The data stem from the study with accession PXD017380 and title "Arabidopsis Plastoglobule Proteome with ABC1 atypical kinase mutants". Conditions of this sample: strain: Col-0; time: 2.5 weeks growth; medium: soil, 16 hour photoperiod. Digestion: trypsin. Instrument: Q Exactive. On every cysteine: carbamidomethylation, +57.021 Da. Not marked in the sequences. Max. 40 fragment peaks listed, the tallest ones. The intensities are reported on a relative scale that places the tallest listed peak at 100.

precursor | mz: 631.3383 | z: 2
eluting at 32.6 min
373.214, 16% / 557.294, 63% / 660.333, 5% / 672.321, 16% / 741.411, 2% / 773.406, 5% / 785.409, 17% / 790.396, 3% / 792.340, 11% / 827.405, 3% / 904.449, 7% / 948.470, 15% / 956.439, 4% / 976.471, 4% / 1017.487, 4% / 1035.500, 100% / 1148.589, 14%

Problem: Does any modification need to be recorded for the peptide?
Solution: Modifications to report: none.

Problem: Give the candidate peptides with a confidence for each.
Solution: ILSYLDPSEPK - 99%

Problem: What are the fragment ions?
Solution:
373.214: y3
557.294: y5
672.321: y6
785.409: y7
948.470: y8
1017.487: y9-H2O
1035.500: y9
1148.589: y10

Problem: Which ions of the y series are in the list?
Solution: y3, y5, y6, y7, y8, y9 and y10.

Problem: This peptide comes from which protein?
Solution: Allene oxide synthase, chloroplastic (CYP74A, Q96242), residues 153 to 163; the same sequence is also encoded elsewhere (other genes: 3).

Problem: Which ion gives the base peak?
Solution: The annotation at m/z 1035.500 is y9, which stands for the last 9 residues (SYLDPSEPK), charge 1+.